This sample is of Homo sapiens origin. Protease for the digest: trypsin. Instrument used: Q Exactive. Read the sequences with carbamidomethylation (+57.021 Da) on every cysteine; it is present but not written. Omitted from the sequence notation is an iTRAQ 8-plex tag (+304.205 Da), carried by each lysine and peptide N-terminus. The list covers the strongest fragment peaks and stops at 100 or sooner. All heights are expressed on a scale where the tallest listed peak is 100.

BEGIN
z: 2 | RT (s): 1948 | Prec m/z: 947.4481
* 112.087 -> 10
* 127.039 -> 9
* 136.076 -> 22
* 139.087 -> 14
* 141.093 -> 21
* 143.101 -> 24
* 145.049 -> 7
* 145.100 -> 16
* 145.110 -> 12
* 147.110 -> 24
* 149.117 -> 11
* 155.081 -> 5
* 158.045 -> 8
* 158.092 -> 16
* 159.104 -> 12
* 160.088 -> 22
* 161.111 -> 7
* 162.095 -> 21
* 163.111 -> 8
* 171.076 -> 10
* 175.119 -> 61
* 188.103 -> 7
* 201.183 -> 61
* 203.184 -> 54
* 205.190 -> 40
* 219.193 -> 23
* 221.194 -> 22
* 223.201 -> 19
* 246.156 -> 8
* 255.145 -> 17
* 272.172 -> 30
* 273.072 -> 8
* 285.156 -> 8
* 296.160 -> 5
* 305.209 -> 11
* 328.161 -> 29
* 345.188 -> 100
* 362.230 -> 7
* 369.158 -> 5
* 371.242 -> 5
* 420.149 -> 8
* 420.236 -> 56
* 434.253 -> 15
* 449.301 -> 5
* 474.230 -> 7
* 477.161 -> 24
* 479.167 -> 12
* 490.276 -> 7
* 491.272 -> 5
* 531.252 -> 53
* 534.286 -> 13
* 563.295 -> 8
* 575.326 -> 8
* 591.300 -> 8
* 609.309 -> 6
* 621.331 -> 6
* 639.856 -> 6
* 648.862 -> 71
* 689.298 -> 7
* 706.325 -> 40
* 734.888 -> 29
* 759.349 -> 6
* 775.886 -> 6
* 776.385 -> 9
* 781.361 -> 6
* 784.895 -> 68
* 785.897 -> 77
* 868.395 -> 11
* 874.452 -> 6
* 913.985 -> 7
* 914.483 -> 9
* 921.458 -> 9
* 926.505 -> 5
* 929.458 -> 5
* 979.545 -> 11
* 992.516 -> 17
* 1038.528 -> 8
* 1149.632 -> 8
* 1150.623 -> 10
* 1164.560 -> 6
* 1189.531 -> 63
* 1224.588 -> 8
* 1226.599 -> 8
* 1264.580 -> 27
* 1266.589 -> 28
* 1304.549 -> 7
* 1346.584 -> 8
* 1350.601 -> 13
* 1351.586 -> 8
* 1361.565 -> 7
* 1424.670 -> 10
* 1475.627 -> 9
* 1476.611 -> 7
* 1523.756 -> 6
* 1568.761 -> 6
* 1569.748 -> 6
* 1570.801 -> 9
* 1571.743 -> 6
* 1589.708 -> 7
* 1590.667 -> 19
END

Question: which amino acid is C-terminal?
R, arginine.

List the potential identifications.
DNGNGTYSCSYVPR (good)

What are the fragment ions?
175.119 [y1] | 272.172 [y2] | 371.242 [y3] | 621.331 [y5] | 781.361 [y6] | 868.395 [y7] | 1189.531 [y10] | 420.236 [b1] | 534.286 [b2] | 591.300 [b3] | 158.092 [y1-NH3] | 255.145 [y2-NH3] | 112.087 [immonium R-NH3] | 136.076 [immonium Y]